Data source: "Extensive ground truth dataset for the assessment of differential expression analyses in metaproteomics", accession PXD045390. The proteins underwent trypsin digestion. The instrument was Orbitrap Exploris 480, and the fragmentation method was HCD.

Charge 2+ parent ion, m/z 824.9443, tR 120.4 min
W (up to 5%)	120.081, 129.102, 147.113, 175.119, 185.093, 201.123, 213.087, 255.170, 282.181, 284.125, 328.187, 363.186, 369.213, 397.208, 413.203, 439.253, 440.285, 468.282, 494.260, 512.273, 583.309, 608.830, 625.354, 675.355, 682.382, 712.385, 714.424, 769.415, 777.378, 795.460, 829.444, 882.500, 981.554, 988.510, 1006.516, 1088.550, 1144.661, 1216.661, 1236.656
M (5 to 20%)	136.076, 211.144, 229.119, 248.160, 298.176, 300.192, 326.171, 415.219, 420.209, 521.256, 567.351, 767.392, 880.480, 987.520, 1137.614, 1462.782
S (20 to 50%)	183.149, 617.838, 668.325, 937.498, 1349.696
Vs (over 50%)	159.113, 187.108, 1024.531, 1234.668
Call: SVLDPISGLVFTGDTK
ID confidence: confident
Next best: none close
Formula: C74H121N17O25
Precursor mass error: +1.3 ppm
Intensity explained: 93%
Precursor neutral mass: 1647.874 Da
Stretches of unproven order: S1-V2
Assigned peaks: imm F 120.081; y1-H2O+ 129.102; y1+ 147.113; a2+ 159.113; int. PI-CO 183.149; int. DP-CO 185.093; b2+ 187.108; int. IS 201.123; int. PI 211.144; int. DP 213.087; int. LD 229.119; y2+ 248.160; b3-H2O+ 282.181; int. PIS 298.176; b3+ 300.192; int. LDP 326.171; int. VLD 328.187; y3+ 363.186; b4-H2O+ 397.208; int. DPIS 413.203; b4+ 415.219; y4+ 420.209; int. LDPI 439.253; int. PISGL 468.282; b5-H2O+ 494.260; b5+ 512.273; y5+ 521.256; int. PISGLV 567.351; y12-H2O++ 608.830; y12++ 617.838; b6+ 625.354; y6+ 668.325; y13++ 675.355; b7+ 712.385; y7+ 767.392; b8+ 769.415; y8+ 880.480; b9+ 882.500; y9+ 937.498; b10+ 981.554; y10-H2O+ 1006.516; y10+ 1024.531; y11+ 1137.614; y12-H2O+ 1216.661; y12+ 1234.668; y13+ 1349.696; y14+ 1462.782